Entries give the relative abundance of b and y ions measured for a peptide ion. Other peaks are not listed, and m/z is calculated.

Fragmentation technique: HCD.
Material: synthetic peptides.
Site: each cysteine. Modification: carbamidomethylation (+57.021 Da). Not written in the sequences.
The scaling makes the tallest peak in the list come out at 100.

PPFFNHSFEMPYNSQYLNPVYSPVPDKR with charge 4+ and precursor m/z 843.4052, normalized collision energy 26
552.2509; 100 b9 2+,
961.5101; 65 y8,
1069.0393; 48 y18 2+,
617.7711; 47 b10 2+,
303.2139; 44 y2,
798.4468; 44 y7,
711.4148; 41 y6,
1157.6313; 38 y10,
1234.5350; 36 b10,
579.3193; 28 y10 2+,
912.3959; 23 b15 2+,
713.0286; 21 y18 3+,
993.9276; 19 b16 2+,
515.2936; 18 y4,
1107.4911; 17 b18 2+,
938.9813; 15 y16 2+,
1103.4945; 14 b9,
804.8506; 13 b13 2+,
747.8292; 13 b12 2+,
838.4437; 13 y14 2+,
414.1954; 13 b7 2+,
848.3666; 12 b14 2+,
881.9598; 12 y15 2+,
1050.4696; 12 b17 2+,
666.2975; 11 b11 2+,
1020.5129; 11 y17 2+,
1271.6743; 11 y11,
740.3515; 10 b6,
175.1190; 10 y1,
636.3408; 9 y11 2+,
774.4145; 9 y13 2+,
827.3835; 9 b7,
356.2110; 7 y6 2+,
487.7296; 7 b8 2+,
399.7271; 7 y7 2+,
603.2925; 6 b5,
692.8828; 6 y12 2+,
974.4519; 6 b8,
370.6794; 6 b6 2+,
481.2587; 6 y8 2+,
1134.5596; 6 y19 2+,
1384.7583; 4 y12,
756.7088; 4 y19 3+,
1199.0808; 4 y20 2+,
1494.6511; 3 b12,
614.3621; 3 y5,
342.1812; 3 b3,
258.1505; 2 y4 2+

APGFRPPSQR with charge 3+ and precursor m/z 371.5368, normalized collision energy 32
472.7567; 100 y8 2+,
584.3151; 22 y5,
521.2831; 18 y9 2+,
444.2459; 10 y7 2+,
175.1190; 8 y1,
292.6612; 5 y5 2+,
487.2623; 5 y4,
362.2005; 4 b7 2+,
169.0972; 2 b2,
723.3937; 2 b7,
370.7117; 2 y6 2+,
390.2096; 2 y3,
303.1775; 1 y2,
244.1348; 1 y4 2+,
226.1186; 1 b3

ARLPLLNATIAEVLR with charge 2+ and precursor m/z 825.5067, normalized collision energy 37
175.1190; 100 y1,
1309.7838; 86 y12,
228.1455; 54 b2,
1263.7419; 53 b12,
986.5629; 52 y9,
1099.6470; 46 y10,
387.2714; 41 y3,
1422.8679; 32 y13,
950.5782; 24 b9,
872.5200; 24 y8,
1212.7311; 20 y11,
801.4828; 17 y7,
655.3956; 15 y12 2+,
1134.6993; 15 b11,
341.2296; 14 b3,
425.2689; 12 b8 2+,
587.3511; 11 y5,
1063.6622; 11 b10,
288.2030; 11 y2,
664.4504; 10 b6,
849.5305; 10 b8,
475.7927; 10 b9 2+,
1362.8103; 10 b13,
1475.8944; 10 b14,
551.3664; 10 b5,
632.3746; 10 b12 2+,
700.4352; 8 y6,
567.8533; 7 b11 2+

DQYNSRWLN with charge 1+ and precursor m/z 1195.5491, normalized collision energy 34
1080.5221; 100 y8,
1063.4956; 95 b8,
764.3322; 51 b6,
244.0928; 38 b2,
407.1561; 17 b3,
950.4115; 15 b7,
521.1990; 10 b4,
608.2311; 10 b5,
675.3573; 8 y5,
432.2242; 6 y3,
588.3253; 5 y4,
789.4002; 4 y6,
133.0608; 4 y1,
952.4636; 4 y7,
246.1448; 2 y2

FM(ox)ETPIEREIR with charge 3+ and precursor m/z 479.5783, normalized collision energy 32
571.8118; 100 y9 2+,
507.2906; 36 y8 2+,
645.3295; 32 y10 2+,
456.7667; 29 y7 2+,
288.2030; 25 y2,
175.1190; 11 y1,
295.1111; 6 b2,
287.1770; 5 y4 2+,
573.3467; 2 y4,
351.6983; 2 y5 2+,
417.2456; 2 y3,
408.2403; 2 y6 2+,
912.5261; 1 y7,
424.1537; 1 b3,
525.2014; 1 b4,
702.3893; 1 y5

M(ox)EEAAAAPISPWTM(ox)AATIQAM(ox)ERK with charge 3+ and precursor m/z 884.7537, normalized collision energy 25
981.9924; 100 y17 2+,
876.9240; 98 y15 2+,
1017.5110; 40 y18 2+,
406.1279; 38 b3,
619.2392; 36 b6,
690.2763; 35 b7,
277.0853; 33 b2,
548.2021; 33 b5,
1053.0295; 32 y19 2+,
833.4080; 28 y14 2+,
477.1650; 27 b4,
1088.5481; 20 y20 2+,
1188.5880; 19 y22 2+,
1124.0667; 19 y21 2+,
778.3876; 10 y6,
1382.6766; 9 y12,
147.1128; 9 y1

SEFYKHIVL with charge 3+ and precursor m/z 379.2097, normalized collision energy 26
132.1019; 100 y1,
217.0819; 59 b2,
460.2737; 40 y7 2+,
231.1703; 25 y2,
396.6874; 21 b6 2+,
609.4083; 18 y5,
792.3675; 15 b6

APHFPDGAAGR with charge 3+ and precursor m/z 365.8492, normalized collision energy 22
303.1775; 100 y3,
431.2361; 35 y5,
232.1404; 30 y2,
333.1557; 25 b6 2+,
722.3256; 20 b7,
512.7516; 19 y10 2+,
152.0924; 18 y3 2+,
453.2245; 17 b4,
322.1616; 12 y7 2+,
546.2631; 11 y6,
187.6110; 9 y4 2+,
361.6665; 9 b7 2+,
793.3628; 7 b8,
175.1190; 7 y1,
306.1561; 6 b3,
464.2252; 6 y9 2+,
643.3158; 6 y7,
665.3042; 4 b6,
397.1850; 4 b8 2+

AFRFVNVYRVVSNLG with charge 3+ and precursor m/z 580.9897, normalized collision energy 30
776.9228; 100 b13 2+,
676.3853; 8 b11 2+,
719.9013; 8 b12 2+,
189.1234; 6 y2,
626.8511; 4 b10 2+,
577.3169; 3 b9 2+,
735.3937; 3 b6,
761.9281; 2 y13 2+,
219.1128; 2 b2,
834.4621; 2 b7,
833.4648; 2 b14 2+

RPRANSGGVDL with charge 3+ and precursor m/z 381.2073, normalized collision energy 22
505.7599; 100 b10 2+,
448.2465; 33 b9 2+,
132.1019; 14 y1,
398.7123; 10 b8 2+,
247.1288; 8 y2,
547.2722; 1 y6,
370.2015; 1 b7 2+,
796.4172; 1 b8

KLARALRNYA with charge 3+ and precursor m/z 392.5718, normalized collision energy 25
524.3065; 100 y9 2+,
467.7645; 27 y8 2+,
432.2459; 1 y7 2+,
253.1183; 1 y2,
707.3835; 1 y6,
462.2985; 1 b8 2+,
543.8302; 1 b9 2+,
242.1863; 1 b2,
636.3464; 1 y5,
235.1659; 1 b4 2+

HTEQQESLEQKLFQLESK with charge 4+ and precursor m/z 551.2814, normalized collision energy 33
725.4010; 100 y12 2+,
496.2150; 94 b4,
234.1448; 89 y2,
624.2736; 79 b5,
751.3985; 74 y6,
239.1139; 66 b2,
864.4825; 65 y7,
476.2715; 44 y4,
681.8850; 44 y11 2+,
147.1128; 34 y1,
604.3301; 34 y5,
368.1565; 34 b3,
992.5775; 31 y8,
363.1874; 28 y3,
789.9223; 24 y13 2+,
248.6112; 21 b4 2+,
312.6404; 19 b5 2+,
496.7924; 17 y8 2+,
560.8217; 16 y9 2+,
840.3483; 14 b7,
377.1617; 12 b6 2+,
1120.6361; 10 y9,
1249.6787; 8 y10,
420.6778; 3 b7 2+